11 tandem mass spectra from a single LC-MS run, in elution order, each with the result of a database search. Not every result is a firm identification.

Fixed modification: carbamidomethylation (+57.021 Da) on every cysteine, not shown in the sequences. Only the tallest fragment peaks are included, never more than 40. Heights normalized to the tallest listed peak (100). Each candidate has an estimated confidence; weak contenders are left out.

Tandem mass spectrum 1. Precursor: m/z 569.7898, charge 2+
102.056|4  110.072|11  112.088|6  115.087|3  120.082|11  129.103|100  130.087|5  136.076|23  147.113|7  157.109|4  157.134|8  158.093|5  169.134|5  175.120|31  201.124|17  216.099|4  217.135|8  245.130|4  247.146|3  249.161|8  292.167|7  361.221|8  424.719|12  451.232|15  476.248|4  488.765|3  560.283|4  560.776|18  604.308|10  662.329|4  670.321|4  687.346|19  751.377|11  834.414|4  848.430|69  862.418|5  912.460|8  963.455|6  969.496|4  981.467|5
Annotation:
y1 +R: 175.120
y3 +FE: 451.232
y8: 981.467
b6: 687.346
b7 +F: 834.414
b8 +E: 963.455
y1-H2O: 157.109
y1-NH3: 158.093
b6-NH3: 670.321
prec-H2O^2: 560.283
prec-NH3^2: 560.776
imm E: 102.056
imm R-NH3: 112.088
imm F: 120.082
Potential peptides: {"RSQLSDFER with an M+1 precursor": "98%"}
Mods: none; Theoretical neutral mass: 1136.5574 Da

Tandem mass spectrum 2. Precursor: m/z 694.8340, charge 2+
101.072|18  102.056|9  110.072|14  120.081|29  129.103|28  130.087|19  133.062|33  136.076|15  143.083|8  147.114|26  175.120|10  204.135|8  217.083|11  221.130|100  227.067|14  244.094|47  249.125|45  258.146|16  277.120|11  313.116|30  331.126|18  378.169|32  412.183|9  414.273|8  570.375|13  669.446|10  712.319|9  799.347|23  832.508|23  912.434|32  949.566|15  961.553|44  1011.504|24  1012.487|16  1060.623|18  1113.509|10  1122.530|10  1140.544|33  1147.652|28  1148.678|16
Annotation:
y1 +K: 147.114
y6: 712.319
y7 +S: 799.347
y8 +I: 912.434
y9 +V: 1011.504
y10 +E: 1140.544
b2 +TF: 249.125
b3 +E: 378.169
b10: 1113.509
y1-H2O: 129.103
y1-NH3: 130.087
y2-H2O: 258.146
y10-H2O: 1122.530
a2: 221.130
FE internal: 277.120
imm E: 102.056
imm F: 120.081
Potential peptides: {"TFEVISPSTEEK with a sodium ion in place of a proton (+21.982 Da) (unlocalised)": "90%"}

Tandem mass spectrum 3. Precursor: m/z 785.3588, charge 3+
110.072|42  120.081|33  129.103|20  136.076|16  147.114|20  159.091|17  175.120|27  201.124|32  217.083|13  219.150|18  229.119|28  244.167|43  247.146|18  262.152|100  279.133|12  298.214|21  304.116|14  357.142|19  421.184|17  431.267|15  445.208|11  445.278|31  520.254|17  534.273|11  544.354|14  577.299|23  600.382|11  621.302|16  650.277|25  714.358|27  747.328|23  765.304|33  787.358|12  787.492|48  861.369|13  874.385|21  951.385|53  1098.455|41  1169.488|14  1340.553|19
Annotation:
y1 +R: 175.120
y2 +S: 262.152
y5 +SLD: 577.299
y6 +H: 714.358
y7 +C: 874.385
y19^3: 747.328
b5: 534.273
PEGH internal: 421.184
PEGHV internal: 520.254
imm H: 110.072
imm W: 159.091
Potential peptides: {"IPEGHVWCTGDNLCHSLDSR with an M+1 precursor": "85%", "other": "15%"}
Mods: only the fixed ones; Theoretical neutral mass: 2352.0375 Da

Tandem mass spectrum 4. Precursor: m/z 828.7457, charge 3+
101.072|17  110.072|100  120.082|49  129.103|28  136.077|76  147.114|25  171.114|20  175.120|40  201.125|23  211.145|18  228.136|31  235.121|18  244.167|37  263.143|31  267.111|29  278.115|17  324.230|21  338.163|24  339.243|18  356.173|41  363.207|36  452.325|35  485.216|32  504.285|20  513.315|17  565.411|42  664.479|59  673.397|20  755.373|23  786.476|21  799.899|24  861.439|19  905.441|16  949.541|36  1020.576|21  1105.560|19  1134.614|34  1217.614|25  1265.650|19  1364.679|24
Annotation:
y1 +R: 175.120
y4 +TID: 504.285
y7 +LED: 861.439
y10 +DQL: 1217.614
y11 +F: 1364.679
y13^2 +PH: 799.899
y19^3: 755.373
b3 +AFH: 356.173
b4 +E: 485.216
b3-H2O: 338.163
imm Q: 101.072
imm H: 110.072
imm F: 120.082
Potential peptides: {"AFHEIASQPHFDQLLEDTIDR with an M+2 precursor": "90%"}
Mods: none; Theoretical neutral mass: 2481.1925 Da

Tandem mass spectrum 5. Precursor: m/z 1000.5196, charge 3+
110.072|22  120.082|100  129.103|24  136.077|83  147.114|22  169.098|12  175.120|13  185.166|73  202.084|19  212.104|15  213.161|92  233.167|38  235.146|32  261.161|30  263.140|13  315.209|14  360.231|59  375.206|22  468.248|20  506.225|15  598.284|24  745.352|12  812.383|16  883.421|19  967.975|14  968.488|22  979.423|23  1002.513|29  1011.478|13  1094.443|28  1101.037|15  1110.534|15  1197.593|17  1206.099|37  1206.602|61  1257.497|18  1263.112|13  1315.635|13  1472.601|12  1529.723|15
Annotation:
y1 +K: 147.114
y4 +SFS: 468.248
y7 +TNE: 812.383
y8 +A: 883.421
y9 +Q: 1011.478
y13: 1529.723
y22^2: 1206.099
y23^2 +N: 1263.112
b2 +VI: 213.161
b3 +F: 360.231
y1-H2O: 129.103
y22-NH3^2: 1197.593
a2: 185.166
NP internal: 212.104
IF-CO internal: 233.167
IF internal: 261.161
FLN internal: 375.206
PNGTID internal: 598.284
imm F: 120.082
y22^2 iso1: 1206.602
Potential peptides: {"VIFLNPNGTIDVGKFEELQATNESFSK with an M+2 precursor": "90%"}
Mods: none; Theoretical neutral mass: 2996.5131 Da

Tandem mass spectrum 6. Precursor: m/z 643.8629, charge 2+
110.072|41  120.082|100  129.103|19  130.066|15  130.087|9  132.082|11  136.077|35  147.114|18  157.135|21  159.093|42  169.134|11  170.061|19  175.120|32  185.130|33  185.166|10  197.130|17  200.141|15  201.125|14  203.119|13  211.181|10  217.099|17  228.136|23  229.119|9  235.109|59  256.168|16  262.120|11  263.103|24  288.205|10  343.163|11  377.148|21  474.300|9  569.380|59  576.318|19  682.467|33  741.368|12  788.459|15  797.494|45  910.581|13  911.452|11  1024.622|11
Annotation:
y1 +R: 175.120
y5: 569.380
y6 +I: 682.467
y7 +D: 797.494
y8 +L: 910.581
y9 +N: 1024.622
b2 +N(deam)F: 263.103
b3 +N: 377.148
a2: 235.109
PV-CO internal: 169.134
PV internal: 197.130
NL-CO internal: 200.141
LD-CO internal: 201.125
NL internal: 228.136
LD internal: 229.119
FN internal: 262.120
NLD internal: 343.163
imm F: 120.082
Potential peptides: {"N(deam)FNLDIPVVVR": "98%"}
Mods: deamidation on N1; Theoretical neutral mass: 1285.7030 Da

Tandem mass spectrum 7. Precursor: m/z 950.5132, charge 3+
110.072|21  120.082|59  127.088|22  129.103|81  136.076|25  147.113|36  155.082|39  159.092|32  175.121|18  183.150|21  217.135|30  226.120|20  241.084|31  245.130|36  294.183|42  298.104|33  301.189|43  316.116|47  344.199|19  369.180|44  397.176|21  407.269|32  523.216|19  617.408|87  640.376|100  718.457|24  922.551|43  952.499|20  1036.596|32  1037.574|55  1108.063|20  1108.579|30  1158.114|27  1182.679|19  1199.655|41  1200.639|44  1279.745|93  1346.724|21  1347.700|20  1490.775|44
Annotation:
y1 +R: 175.121
y10: 1182.679
y11 +P: 1279.745
y11^2: 640.376
imm W: 159.092
Potential peptides: {"IWNDLNNATLSNNVPPQLLLLSENR with an M+1 precursor": "40%", "other": "60%"}

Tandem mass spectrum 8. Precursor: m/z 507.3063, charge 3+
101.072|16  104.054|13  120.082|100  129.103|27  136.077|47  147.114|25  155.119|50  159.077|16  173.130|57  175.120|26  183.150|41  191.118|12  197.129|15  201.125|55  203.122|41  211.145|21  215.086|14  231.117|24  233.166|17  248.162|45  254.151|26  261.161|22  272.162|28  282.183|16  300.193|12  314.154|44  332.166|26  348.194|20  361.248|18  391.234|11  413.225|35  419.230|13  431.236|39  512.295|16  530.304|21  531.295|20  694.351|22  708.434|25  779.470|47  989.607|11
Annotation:
y1 +K: 147.114
y2 +T: 248.162
y3 +I: 361.248
y6 +SIF: 708.434
y7 +A: 779.470
y9 +PI: 989.607
b2 +VM: 231.117
b3 +T: 332.166
b4 +V: 431.236
b5 +V: 530.304
y1-H2O: 129.103
b3-H2O: 314.154
b4-H2O: 413.225
b5-H2O: 512.295
a2: 203.122
AS internal: 159.077
TV-CO internal: 173.130
PI-CO internal: 183.150
VP internal: 197.129
TV internal: 201.125
PI internal: 211.145
IF-CO internal: 233.166
IAS-H2O internal: 254.151
IF internal: 261.161
IAS internal: 272.162
PIA internal: 282.183
TVV internal: 300.193
SIF internal: 348.194
ASIF internal: 419.230
imm M: 104.054
imm F: 120.082
Potential peptides: {"VMTVVPIASIFITK with an M+1 precursor": "99%"}
Mods: none; Theoretical neutral mass: 1517.8891 Da

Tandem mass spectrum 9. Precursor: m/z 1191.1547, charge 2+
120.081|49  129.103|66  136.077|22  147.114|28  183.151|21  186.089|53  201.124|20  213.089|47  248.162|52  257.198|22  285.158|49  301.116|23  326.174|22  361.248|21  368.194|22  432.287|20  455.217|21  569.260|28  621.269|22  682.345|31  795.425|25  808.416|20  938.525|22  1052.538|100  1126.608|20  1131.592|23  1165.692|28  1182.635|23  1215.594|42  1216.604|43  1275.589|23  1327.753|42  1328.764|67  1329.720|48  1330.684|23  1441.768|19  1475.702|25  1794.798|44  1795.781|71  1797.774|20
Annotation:
y1 +K: 147.114
y2 +T: 248.162
y3 +I: 361.248
y4 +A: 432.287
y7 +FND: 808.416
y9 +PF: 1052.538
y10 +Y: 1215.594
y12 +LL: 1441.768
b2 +KK: 257.198
b8: 938.525
b11 +LLY: 1327.753
y1-H2O: 129.103
NDA internal: 301.116
PFFND internal: 621.269
imm F: 120.081
imm Y: 136.077
y10 iso1: 1216.604
b11 iso1: 1328.764
Potential peptides: {"KKPDLENLLLYPFFNDAITK with an M+2 precursor": "70%", "KKPDLEN(deam)LLLYPFFNDAITK with an M+1 precursor": "20%"}
Deamidation and a 13C precursor both add about 1 Da.

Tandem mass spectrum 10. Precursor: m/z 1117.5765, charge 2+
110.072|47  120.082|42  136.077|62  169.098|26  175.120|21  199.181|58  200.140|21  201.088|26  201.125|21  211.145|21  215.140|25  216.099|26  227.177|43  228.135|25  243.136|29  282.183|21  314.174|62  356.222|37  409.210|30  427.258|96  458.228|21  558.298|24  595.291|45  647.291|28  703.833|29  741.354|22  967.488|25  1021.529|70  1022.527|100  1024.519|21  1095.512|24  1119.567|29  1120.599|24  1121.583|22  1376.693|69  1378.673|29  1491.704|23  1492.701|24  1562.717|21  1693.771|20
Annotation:
y3 +FDK: 409.210
y4 +W: 595.291
y9: 1095.512
y12 +PLA: 1376.693
b2 +LI: 227.177
b3 +E: 356.222
b4 +A: 427.258
a2: 199.181
ASG internal: 216.099
PLA internal: 282.183
IEA internal: 314.174
imm F: 120.082
Potential peptides: {"LIEALMADPLASGNEIWFDK with an M+1 precursor": "90%"}
Mods: none; Theoretical neutral mass: 2232.1137 Da

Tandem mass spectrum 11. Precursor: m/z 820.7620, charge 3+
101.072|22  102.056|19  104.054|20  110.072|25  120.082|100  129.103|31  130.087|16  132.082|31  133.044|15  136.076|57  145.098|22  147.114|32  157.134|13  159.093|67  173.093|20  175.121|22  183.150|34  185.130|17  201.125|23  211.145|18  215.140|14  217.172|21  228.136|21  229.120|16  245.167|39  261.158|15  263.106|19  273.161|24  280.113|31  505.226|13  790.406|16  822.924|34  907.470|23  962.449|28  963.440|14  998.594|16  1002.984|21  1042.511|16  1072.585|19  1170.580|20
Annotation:
y1 +K: 147.114
y2 +N: 261.158
y4 +DE: 505.226
y8: 962.449
b2 +IA: 185.130
y1-H2O: 129.103
y1-NH3: 130.087
a2: 157.134
imm Q: 101.072
imm E: 102.056
Potential peptides: {"IALDSSINQTIDLISELQDENK with an M+1 precursor": "60%", "other": "40%"}

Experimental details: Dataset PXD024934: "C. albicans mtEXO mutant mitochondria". Derived from Candida albicans. Recorded for this sample: material: isolated mitochondria; extract: FASP trypsin digest. Proteins were cut into peptides with trypsin. Mass spectrometer: LTQ Orbitrap Elite. Fragmentation method: HCD.